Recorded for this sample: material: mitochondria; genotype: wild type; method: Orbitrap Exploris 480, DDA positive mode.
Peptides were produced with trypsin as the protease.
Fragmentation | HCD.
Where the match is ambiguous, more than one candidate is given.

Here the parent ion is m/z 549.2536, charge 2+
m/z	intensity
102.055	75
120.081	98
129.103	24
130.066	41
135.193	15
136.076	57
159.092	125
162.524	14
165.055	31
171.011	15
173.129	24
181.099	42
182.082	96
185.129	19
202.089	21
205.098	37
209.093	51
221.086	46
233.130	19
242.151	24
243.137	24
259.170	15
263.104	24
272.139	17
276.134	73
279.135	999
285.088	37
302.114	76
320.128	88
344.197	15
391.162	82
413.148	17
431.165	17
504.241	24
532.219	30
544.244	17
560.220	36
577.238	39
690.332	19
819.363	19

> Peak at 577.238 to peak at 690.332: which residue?
gap=113.094; residue=leucine or isoleucine (L/I); residue mass=113.084

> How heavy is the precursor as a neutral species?
The value is 1096.493 Da, the product of (m/z − 1.00728) and 2.

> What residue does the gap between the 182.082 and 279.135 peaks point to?
The residue mass of proline (P) is 97.053, which matches the gap of 97.053.

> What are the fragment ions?
182.082  y1 +Y
279.135  y2 +P
302.114  b2 +WD
577.238  b5 +FGA
690.332  b6 +L
819.363  b7 +E
431.165  b3-H2O
185.129  int(AL)
205.098  int(FG)
242.151  int(GAL)
243.137  int(LE)
263.104  int(DF)
276.134  int(FGA)
320.128  int(DFG)
391.162  int(DFGA)
102.055  Imm-E
120.081  Imm-F
136.076  Imm-Y
159.092  Imm-W

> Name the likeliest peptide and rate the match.
WDFGALEPY (very high, 99%)

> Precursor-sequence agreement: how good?
Since the calculated m/z is 549.2506, the error works out to +5.5 ppm.

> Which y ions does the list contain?
y1 and y2.